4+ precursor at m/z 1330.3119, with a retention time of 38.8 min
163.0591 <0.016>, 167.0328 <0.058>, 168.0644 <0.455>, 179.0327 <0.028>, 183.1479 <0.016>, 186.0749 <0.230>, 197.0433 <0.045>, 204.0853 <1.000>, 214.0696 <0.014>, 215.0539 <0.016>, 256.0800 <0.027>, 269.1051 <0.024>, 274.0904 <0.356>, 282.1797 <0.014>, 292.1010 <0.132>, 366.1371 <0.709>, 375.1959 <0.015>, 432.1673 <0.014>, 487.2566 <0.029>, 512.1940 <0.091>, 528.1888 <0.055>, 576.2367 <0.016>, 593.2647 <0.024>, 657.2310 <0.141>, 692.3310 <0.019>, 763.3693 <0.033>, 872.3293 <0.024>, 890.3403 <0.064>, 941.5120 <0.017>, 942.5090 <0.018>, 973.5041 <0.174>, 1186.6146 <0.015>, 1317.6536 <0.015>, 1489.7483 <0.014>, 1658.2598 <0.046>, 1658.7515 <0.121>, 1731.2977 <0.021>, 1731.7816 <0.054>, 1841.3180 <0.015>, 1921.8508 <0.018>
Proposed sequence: no peptide assigned
Measured neutral mass: 5317.218 Da

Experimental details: The digest was prepared with trypsin. Fragmented by HCD.